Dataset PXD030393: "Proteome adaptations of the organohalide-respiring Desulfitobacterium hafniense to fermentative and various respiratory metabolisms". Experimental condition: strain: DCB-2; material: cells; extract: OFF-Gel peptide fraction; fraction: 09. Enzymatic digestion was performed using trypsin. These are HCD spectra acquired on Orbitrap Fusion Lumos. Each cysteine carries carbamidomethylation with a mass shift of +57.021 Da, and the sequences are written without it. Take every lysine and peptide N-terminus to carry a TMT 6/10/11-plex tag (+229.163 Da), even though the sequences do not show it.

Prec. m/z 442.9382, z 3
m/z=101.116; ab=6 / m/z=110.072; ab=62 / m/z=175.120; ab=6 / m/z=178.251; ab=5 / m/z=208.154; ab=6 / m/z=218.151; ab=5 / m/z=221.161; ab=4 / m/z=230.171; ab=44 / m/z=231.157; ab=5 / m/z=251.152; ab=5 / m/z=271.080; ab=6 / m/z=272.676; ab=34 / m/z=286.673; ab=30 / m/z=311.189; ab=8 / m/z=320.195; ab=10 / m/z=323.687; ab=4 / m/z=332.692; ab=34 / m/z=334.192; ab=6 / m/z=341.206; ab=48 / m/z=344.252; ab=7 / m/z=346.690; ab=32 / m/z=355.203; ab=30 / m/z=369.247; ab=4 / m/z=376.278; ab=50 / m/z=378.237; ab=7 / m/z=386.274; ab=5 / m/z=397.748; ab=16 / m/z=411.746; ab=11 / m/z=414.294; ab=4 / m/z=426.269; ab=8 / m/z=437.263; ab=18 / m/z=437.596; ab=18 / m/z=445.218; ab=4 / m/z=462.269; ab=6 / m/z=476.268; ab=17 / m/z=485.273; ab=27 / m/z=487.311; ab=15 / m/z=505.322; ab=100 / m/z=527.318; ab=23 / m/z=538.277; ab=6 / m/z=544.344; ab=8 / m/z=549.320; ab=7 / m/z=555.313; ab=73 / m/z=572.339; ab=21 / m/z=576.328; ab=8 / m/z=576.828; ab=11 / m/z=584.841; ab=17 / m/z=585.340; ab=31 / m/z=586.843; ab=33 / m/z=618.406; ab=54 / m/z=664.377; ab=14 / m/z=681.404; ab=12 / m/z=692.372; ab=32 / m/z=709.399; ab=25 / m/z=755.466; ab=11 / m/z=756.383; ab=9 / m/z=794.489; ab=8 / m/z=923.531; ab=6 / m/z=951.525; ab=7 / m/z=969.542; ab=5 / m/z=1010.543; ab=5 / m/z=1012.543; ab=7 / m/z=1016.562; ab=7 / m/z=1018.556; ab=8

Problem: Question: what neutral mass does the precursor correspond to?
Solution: Multiplying (m/z − 1.00728) by 3 gives a neutral mass of 1325.793 Da.

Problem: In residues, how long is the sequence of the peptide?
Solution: Number of residues: 7.

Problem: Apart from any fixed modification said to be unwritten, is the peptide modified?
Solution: No, nothing to report.

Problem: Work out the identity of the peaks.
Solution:
  505.322 y_2
  555.313 b_3-NH3
  110.072 imm. H
  618.406 y_3
  376.278 y_1
  230.171 tag ion
  346.690 b_4-NH3(2+)
  692.372 b_4-NH3
  355.203 b_4(2+)
  286.673 b_3(2+)
  709.399 b_4
  572.339 b_3
  437.596 precursor-NH3(3+) iso1
  437.263 precursor-NH3(3+)
  476.268 b_6(2+)
  487.311 y_2-H2O
  681.404 a_4
  755.466 y_4
  411.746 b_5(2+)
  544.344 a_3
  426.269 b_2-NH3
  951.525 b_6
  378.237 y_4(2+)
  923.531 a_6
  251.152 internal HL
  386.274 b_1

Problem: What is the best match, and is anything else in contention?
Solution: RGEHLEK (99%)

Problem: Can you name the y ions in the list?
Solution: y1, y2, y3 and y4.

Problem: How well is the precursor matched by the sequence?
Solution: The m/z should be 442.9347 in theory, so the error is +8.0 ppm.

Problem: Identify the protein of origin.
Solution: pPIWI-RE three-gene island domain-containing protein (Dhaf_0646, B8FVS5), residues 757 to 763.

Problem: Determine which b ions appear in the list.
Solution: b1, b3, b4, b5 and b6.